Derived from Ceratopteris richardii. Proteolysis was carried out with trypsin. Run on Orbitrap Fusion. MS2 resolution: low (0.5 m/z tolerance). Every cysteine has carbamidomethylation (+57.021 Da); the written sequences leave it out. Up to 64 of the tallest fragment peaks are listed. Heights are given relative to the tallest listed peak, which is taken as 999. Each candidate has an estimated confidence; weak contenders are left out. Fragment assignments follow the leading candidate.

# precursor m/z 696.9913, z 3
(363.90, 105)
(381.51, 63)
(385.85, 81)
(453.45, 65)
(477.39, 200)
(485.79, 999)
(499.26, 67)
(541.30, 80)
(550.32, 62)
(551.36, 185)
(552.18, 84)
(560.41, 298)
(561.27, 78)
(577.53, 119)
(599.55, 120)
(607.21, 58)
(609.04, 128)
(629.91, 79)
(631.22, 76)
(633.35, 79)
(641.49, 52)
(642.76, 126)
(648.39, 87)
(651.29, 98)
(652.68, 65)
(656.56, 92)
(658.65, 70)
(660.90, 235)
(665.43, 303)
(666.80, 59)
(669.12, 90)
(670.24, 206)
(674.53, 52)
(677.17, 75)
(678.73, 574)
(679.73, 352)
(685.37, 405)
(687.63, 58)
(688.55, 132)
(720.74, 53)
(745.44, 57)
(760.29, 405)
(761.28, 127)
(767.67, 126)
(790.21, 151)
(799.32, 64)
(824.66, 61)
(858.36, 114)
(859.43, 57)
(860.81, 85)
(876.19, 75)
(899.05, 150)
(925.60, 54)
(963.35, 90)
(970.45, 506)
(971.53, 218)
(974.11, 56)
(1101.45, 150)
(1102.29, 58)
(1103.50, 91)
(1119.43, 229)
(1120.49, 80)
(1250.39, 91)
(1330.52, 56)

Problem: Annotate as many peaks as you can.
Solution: 760.29 is y6; 970.45 is y8 +PI; 485.79 is y8²⁺; 550.32 is y9²⁺ +E; 607.21 is y10²⁺ +N; 642.76 is y11²⁺ +A; 876.19 is b8; 1119.43 is b10 +NE; 560.41 is b10²⁺; 609.04 is b11²⁺ +P; 665.43 is b12²⁺ +I; 541.30 is y9-H2O²⁺; 858.36 is b8-H2O; 1101.45 is b10-H2O; 551.36 is b10-H2O²⁺; 899.05 is b16-H2O²⁺; 761.28 is y6 iso1; 859.43 is b8-H2O iso1; 971.53 is y8 iso1; 1102.29 is b10-H2O iso1; 1120.49 is b10 iso1

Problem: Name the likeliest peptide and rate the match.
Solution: EPHEQPSANEPINQDQQK
Match probability: 99%

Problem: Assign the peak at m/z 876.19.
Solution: At m/z 876.19 the ion is b8, which denotes the first 8 residues (EPHEQPSA), charge 1+.

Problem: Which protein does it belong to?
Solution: Uncharacterized protein (KP509_34G055000, A0A8T2QK62), residues 8254 to 8271.

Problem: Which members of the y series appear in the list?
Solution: y6, y8, y9, y10 and y11.